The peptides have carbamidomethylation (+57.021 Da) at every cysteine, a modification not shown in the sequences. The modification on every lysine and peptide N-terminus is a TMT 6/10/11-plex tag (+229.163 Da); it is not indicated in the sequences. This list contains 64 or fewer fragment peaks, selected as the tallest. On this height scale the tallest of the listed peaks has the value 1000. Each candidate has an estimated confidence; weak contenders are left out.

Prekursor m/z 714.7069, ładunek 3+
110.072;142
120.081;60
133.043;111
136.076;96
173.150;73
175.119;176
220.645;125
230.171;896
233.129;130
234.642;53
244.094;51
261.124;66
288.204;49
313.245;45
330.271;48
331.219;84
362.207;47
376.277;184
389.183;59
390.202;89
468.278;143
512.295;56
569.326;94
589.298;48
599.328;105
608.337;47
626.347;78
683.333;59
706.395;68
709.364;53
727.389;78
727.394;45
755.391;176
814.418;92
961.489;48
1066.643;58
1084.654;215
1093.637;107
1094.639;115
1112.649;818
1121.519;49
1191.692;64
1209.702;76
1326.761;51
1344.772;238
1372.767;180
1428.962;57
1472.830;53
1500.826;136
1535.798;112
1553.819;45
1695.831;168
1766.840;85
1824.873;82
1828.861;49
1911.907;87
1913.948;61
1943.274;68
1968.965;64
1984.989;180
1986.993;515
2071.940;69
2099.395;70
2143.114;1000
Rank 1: CAQGCICKGASDK
ID confidence: 0.90
Modifications: only the fixed ones | Elemental formula: C79[13C]12H155N22[15N]3O27S3 | Calculated monoisotopic mass: 2141.1000 Da | Protein match: Metallothionein-2 (MT2A, P02795) | Location: 44-56 | Organism: Homo sapiens | Neutral mass: 2141.099 Da | Stretches of unproven order: A2-Q3, G4-K8, G9-D12
Identified fragments: 133.043 = immonium C(cam); 230.171 = cleaved tag; 362.207 = a1; 376.277 = y1; 390.202 = b1; 589.298 = b3; 706.395 = y5; 1535.798 = y10-18; 1553.819 = y10; 1766.840 = b12

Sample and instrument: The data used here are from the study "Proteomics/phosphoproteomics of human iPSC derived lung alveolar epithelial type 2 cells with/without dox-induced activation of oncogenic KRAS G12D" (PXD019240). Taxon: Homo sapiens. Recorded for this sample: strain: iPSC line with NKX2-1 GFP and SFTPC tdTomato reporters; material: iPSC-derived alveolar epithelial type 2 cells; genotype: doxycycline-inducible KRAS G12D in AAVS1; extract: whole proteome; tmt mix: doxycycline vs vehicle. Protease used: trypsin. Recorded on Q Exactive HF-X. Charge deconvolution was applied to those fragments whose charge was readable.